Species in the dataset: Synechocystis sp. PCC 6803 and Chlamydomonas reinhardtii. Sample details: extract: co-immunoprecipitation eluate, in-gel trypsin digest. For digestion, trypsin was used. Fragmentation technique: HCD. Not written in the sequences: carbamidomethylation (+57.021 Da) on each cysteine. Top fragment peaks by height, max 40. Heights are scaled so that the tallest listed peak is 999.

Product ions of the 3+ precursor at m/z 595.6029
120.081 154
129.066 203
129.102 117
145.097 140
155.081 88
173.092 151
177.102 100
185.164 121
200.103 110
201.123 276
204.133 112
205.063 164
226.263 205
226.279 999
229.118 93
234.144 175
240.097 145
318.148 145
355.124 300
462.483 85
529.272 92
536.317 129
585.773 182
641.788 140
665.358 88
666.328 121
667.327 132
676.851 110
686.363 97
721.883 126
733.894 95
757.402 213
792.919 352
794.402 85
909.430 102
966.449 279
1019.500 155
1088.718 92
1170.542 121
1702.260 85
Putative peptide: EQDLEGFGDEEGKFGK
ID confidence: 0.90
Other possibilities: nothing close
Chemical formula: C77H113N19O30 | Explained intensity: 27% | Protein: C2 NT-type domain-containing protein (CHLRE_09g392655v5, A0A2K3DEA8) | Residues the ladder does not order: E1-E5, G6-F7, G12-F14, G15-K16
Ions assigned: [(204.133, "y2"), (536.317, "y5"), (665.358, "y6"), (794.402, "y7"), (909.430, "y8"), (966.449, "y9"), (1170.542, "y11"), (585.773, "y11^2+"), (129.102, "y1-H2O"), (240.097, "b2-H2O"), (355.124, "b3-H2O"), (120.081, "Imm-F")]